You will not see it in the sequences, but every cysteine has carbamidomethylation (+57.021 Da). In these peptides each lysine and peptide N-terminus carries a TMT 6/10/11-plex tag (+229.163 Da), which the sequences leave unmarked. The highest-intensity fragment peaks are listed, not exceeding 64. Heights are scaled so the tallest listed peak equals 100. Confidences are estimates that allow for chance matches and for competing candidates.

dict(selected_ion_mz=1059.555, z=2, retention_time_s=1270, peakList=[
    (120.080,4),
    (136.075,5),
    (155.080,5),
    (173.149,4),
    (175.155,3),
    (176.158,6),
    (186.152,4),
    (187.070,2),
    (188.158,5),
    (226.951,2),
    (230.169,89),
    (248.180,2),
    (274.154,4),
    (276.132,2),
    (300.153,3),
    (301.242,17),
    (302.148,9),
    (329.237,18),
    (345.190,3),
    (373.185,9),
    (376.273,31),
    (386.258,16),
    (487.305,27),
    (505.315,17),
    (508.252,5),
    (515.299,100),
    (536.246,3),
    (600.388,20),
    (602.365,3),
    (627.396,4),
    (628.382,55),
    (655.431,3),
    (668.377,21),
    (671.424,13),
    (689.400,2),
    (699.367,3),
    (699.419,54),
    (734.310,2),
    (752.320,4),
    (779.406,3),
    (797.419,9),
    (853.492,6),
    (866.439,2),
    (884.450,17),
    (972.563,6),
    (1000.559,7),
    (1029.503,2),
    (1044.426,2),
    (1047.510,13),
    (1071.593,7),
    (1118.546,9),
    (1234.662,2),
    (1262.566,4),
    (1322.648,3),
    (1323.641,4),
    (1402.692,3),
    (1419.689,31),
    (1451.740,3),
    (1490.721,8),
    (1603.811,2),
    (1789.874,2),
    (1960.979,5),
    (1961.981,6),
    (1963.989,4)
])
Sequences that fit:
1. VGEIAPGFAYSEYEK: secure
Modifications: only the fixed ones
Matched intensity: 88%
Neutral mass: 2117.095 Da
Ions assigned: b3 515.30, intact tag 230.17, b4 628.38, b5 699.42, y1 376.27, y10 1419.69, a3 487.31, y3 668.38, a4 600.39, b1 329.24, a1 301.24, y5 884.45, y2 505.32, b2 386.26, y6 1047.51, a5 671.42, internal PGF 302.15, internal APGF 373.19, y4 797.42, y7 1118.55, y11 1490.72, b8 1000.56, b9 1071.59, b7 853.49, a8 972.56, Imm-Y 136.08, internal PG 155.08, Imm-F 120.08, y9 isotope 1323.64, internal GEI 300.15, y9 1322.65, internal PGFAY 536.25, y4-H2O 779.41, b10 1234.66, y5-H2O 866.44, internal GE 187.07, y12 1603.81, y6-H2O 1029.50, y14 1789.87, internal GFA 276.13

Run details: Digestion was done with trypsin. The technique used to fragment the peptides was HCD.